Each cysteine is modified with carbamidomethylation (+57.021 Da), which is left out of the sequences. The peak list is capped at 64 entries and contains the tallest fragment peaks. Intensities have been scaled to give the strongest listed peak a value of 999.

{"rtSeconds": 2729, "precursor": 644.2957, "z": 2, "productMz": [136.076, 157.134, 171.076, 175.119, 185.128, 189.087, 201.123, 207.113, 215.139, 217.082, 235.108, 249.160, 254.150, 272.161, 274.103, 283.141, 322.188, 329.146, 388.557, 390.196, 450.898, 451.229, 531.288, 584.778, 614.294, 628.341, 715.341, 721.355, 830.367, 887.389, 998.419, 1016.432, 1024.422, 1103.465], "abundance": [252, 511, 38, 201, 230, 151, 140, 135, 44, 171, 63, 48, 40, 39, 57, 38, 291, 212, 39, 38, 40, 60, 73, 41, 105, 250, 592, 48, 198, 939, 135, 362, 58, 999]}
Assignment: ALSEGDTYEFR (99%)
PTMs: none
Mass error: -0.8 ppm
Share of listed intensity explained: 82%
Bonds covered: 9 of 10
From protein: Titin (Ttn, A2ASS6)
Protein positions: 30794-30804
Protein's organism: Mus musculus
Neutral mass: 1286.577 Da
Residues the ladder does not order: A1-L2
Marked peaks: 175.119 y1 | 322.188 y2 | 451.229 y3 | 614.294 y4 | 715.341 y5 | 830.367 y6 | 887.389 y7 | 1016.432 y8 | 1103.465 y9 | 185.128 b2 | 272.161 b3 | 998.419 y8-H2O | 254.150 b3-H2O | 157.134 a2 | 189.087 int SE-CO | 201.123 int LS | 217.082 int SE | 274.103 int SEG | 136.076 imm Y

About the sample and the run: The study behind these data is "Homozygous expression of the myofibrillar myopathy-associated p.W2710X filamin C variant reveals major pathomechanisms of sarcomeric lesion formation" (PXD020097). Material from Mus musculus was analysed. Sample conditions: material: soleus muscle fiber sarcoplasm, laser-microdissected; extract: tryptic digest. Protein digestion was performed with trypsin. Tandem mass spectra were obtained on Q Exactive.